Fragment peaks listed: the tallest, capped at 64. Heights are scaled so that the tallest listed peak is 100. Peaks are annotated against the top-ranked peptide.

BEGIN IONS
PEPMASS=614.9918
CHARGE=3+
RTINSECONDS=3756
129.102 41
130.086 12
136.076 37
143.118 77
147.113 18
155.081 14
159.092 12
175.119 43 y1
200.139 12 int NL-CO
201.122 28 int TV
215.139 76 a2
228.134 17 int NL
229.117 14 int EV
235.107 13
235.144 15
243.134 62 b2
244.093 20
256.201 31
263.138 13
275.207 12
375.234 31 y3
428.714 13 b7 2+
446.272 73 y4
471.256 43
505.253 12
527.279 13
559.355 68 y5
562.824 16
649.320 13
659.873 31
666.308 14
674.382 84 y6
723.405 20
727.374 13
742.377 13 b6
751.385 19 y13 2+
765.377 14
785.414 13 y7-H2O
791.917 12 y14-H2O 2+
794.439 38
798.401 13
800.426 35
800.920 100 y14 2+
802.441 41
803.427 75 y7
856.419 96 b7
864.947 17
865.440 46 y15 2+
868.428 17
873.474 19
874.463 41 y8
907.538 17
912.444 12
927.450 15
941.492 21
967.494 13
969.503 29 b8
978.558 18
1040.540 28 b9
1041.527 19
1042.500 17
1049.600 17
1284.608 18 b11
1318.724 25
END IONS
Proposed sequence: LEVERDNLAQ[+0.9840]DLATVR - very strong
Explained intensity: 54%
Backbone bonds with an ion: 12 of 15
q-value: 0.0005
Protein's organism: Homo sapiens
Observed mass: 1841.954 Da

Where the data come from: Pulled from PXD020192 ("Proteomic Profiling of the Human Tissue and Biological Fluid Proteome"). Sample from Homo sapiens. The sample: material: frontal cortex; clinical group: normal. Protease: trypsin. Peptides were fragmented with HCD and the spectra were recorded on Q Exactive HF.